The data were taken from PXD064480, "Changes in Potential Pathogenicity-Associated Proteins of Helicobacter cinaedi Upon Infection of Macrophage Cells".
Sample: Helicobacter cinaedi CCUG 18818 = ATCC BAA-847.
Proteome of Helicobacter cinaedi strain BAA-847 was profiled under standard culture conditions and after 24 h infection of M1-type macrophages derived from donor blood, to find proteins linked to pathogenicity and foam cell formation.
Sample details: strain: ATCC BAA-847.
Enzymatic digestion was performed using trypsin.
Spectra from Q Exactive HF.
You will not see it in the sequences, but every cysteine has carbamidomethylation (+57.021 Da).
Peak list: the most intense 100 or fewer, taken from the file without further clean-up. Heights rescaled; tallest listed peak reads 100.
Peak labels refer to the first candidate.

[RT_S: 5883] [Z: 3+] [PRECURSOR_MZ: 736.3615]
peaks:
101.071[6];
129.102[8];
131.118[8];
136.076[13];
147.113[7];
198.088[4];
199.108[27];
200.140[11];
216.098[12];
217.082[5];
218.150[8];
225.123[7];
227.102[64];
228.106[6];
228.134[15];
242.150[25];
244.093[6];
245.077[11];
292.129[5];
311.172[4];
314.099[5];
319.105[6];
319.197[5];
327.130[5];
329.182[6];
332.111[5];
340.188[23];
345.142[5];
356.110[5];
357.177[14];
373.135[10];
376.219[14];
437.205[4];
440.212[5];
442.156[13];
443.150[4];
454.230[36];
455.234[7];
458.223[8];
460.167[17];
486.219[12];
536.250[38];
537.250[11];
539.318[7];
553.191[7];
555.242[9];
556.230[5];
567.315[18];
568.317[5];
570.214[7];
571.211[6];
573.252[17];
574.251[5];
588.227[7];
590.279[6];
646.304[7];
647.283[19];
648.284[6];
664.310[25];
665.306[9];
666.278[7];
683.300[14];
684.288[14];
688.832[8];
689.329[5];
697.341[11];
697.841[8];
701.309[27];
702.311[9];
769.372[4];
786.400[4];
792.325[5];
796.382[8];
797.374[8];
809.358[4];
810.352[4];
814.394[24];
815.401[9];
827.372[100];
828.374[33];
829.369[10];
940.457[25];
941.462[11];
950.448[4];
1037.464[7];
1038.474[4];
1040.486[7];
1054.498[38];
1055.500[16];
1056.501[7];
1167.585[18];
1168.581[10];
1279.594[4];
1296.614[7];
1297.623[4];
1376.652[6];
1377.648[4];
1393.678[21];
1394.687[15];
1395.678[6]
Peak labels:
827.372,y7
227.102,int(PE)
536.250,y5
1054.498,y9
454.230,int(PELN)
828.374,y7 isotope
701.309,b6
199.108,int(PE-CO)
664.310,y6
940.457,y8
242.150,b2
814.394,b7
340.188,int(IPE)
1393.678,y12
647.283,y6-NH3
1167.585,y10
567.315,int(PELNI)
573.252,b5
460.167,int(QDES)
1055.500,y9 isotope
228.134,int(LN)
1394.687,y12 isotope
683.300,b6-H2O
684.288,b6-NH3
357.177,b3
376.219,y4
136.076,immonium Y
216.098,int(SQ)
486.219,b4
245.077,int(DE)
200.140,y2-H2O
537.250,y5 isotope
941.462,y8 isotope
697.341,y12++
1168.581,y10 isotope
373.135,int(QDE)
555.242,b5-H2O
702.311,b6 isotope
815.401,b7 isotope
129.102,y1-H2O
697.841,y12++ isotope
458.223,a4
796.382,b7-H2O
218.150,y2
797.374,b7-NH3
688.832,y12-NH3++
646.304,y6-H2O
455.234,int(PELN) isotope
147.113,y1
225.123,b2-NH3
1040.486,b9
1056.501,y9 2nd isotope
1296.614,y11
1037.464,y9-NH3
319.105,int(CGT)
244.093,int(QD)
329.182,a3
648.284,y6-NH3 isotope
1376.652,y12-NH3
101.071,immonium Q
228.106,int(PE) isotope
292.129,int(YQ)
689.329,y12-NH3++ isotope
217.082,int(ES)
332.111,int(DES)
319.197,y3
556.230,b5-NH3
574.251,b5 isotope
568.317,int(PELNI) isotope
345.142,int(ESQ)
327.130,int(ESQ-H2O)
314.099,int(DES-H2O)
810.352,y7-NH3
1377.648,y12-NH3 isotope
809.358,y7-H2O
786.400,a7
198.088,int(SQ-H2O)
1279.594,y11-NH3
1038.474,y9-NH3 isotope
1297.623,y11 isotope
Top hit: IQDESQIPELNIYQCGTAK
Chance of being right: 99%
Modified residues: only the fixed ones | Error: +2.3 ppm | Intensity explained: 89% | Cleavages seen: 17 of 18 | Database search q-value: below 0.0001 | From protein: S-ribosylhomocysteine lyase (ygaG, A0AAI8QHG8) | Protein positions: 114-132 | Protein's organism: Helicobacter cinaedi | Measured neutral mass: 2206.063 Da | Order not shown by the fragments: I1-Q2